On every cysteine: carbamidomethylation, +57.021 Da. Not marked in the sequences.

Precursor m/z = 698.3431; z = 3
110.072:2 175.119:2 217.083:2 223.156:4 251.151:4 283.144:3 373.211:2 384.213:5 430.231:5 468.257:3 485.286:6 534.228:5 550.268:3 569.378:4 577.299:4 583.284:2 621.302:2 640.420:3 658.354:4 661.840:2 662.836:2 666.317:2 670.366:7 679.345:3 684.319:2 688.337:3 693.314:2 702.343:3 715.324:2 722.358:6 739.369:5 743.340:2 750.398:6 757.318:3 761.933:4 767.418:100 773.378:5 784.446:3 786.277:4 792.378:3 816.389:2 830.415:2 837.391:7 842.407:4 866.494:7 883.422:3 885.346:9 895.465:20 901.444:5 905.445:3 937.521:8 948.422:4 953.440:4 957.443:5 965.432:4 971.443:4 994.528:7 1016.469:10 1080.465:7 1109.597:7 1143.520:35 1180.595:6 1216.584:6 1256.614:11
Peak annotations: {"175.12": "y1", "485.29": "y4", "670.37": "y6", "767.42": "y7", "384.21": "y7++", "866.49": "y8", "937.52": "y9", "1109.60": "y11", "786.28": "b6", "885.35": "b7", "468.26": "y4-NH3", "750.40": "y7-NH3", "283.14": "a2"}
Sequence: YFEDACVVTAAVPGQPNVR [99%]
Chemical formula: C92H141N25O29S
Matched intensity: 40%
Backbone bonds with an ion: 9 of 18
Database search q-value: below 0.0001
Precursor neutral mass: 2092.007 Da
Probable second peptide in the scan: HLWDYTFGPEK, 2+, precursor 696.84. Ions: b2 251.15, y3 373.21, y4 430.23, y5 577.30, b5 715.32

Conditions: The study covers Homo sapiens and Toxoplasma gondii RH. Recorded for this sample: strain: RH AP2XII-1 mAID / AP2XI-2 mAID; material: infected human foreskin fibroblast cells; genotype: AP2XII-1 and AP2XI-2 conditional double knockdown (auxin-inducible degron); treatment: indole-3-acetic acid (AP2 depletion); time: 48 h; medium: DMEM with 10% fetal bovine serum. The proteins were cleaved with trypsin. The mass spectrometer used for acquisition was Q Exactive HF.